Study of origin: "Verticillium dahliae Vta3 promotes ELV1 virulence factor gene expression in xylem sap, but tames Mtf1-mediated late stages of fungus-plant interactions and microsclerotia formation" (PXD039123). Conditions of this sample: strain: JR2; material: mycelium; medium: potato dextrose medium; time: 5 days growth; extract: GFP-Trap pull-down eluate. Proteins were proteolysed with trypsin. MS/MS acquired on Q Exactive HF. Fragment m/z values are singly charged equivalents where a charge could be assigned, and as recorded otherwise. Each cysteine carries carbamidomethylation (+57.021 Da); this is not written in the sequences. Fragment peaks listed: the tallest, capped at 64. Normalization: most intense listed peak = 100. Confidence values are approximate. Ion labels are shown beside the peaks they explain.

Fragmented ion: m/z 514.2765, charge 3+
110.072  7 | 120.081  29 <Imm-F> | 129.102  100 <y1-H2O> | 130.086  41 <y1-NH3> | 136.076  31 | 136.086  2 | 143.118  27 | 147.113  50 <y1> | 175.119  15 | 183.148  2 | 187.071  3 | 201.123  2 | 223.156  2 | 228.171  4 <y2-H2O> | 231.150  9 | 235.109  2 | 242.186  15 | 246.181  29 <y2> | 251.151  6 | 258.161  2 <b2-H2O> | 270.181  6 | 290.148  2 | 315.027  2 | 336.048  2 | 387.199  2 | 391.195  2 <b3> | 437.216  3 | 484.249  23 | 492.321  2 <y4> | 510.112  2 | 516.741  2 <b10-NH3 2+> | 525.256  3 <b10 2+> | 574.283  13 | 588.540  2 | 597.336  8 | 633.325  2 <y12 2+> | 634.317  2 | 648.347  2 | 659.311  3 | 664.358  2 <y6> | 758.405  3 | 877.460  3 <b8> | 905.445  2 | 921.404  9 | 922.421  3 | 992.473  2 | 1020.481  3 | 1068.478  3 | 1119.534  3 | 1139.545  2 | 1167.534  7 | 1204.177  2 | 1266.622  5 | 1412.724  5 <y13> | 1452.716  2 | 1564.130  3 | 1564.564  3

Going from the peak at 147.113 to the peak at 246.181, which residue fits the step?
The residue mass of valine (V) is 99.068, which matches the gap of 99.068.

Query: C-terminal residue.
Lysine, written K.

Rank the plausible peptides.
KFDSSVGRGDFVVK (firm)

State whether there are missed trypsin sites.
It contains 2, located after K1 and R8.

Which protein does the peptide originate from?
peptidylprolyl isomerase (VDGE_00423, A0A444S8M8), residues 78 to 91 (other genes whose proteins hold it: 1).

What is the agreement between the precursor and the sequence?
We calculate m/z 514.2755, so the error is +2.0 ppm.